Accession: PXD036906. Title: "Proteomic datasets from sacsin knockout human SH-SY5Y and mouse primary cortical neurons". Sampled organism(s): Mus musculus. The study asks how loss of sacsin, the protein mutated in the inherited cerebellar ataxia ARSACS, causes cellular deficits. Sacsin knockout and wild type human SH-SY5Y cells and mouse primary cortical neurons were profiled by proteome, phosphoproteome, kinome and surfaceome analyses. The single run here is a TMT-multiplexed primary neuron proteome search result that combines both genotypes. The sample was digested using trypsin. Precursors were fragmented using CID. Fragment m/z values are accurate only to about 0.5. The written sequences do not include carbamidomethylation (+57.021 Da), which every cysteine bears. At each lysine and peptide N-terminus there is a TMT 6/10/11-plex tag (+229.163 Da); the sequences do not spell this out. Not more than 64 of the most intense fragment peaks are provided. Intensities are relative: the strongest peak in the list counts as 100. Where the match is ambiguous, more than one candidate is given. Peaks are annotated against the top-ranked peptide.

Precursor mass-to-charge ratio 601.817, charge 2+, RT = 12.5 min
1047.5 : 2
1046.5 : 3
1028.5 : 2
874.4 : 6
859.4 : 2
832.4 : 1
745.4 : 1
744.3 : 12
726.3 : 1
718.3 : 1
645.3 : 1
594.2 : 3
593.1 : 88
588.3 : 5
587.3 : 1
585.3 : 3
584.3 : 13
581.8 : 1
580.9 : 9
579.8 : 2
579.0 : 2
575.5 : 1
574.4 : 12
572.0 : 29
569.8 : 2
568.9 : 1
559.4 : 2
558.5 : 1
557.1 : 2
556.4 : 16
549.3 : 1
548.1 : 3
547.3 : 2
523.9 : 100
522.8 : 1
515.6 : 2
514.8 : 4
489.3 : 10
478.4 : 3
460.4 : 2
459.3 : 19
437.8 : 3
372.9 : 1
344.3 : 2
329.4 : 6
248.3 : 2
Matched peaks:
329.4	y3 +PGR
744.3	y6 +VCR
859.4	y7 +D
459.3	b2 +ND
874.4	b5 +VCR
437.8	b5²⁺
1028.5	b7 +PG
514.8	b7²⁺
593.1	prec-H2O²⁺
460.4	b2 iso1
745.4	y6 iso1
Peptide candidates:
  NDVCRPGR	very high
Modifications: only the fixed ones | Calculated monoisotopic mass: 1201.6189 Da | Matched intensity: 37% | Bond coverage: 4 of 7 | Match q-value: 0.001 | Order not fixed by the main ion series: V3-R5, P6-G7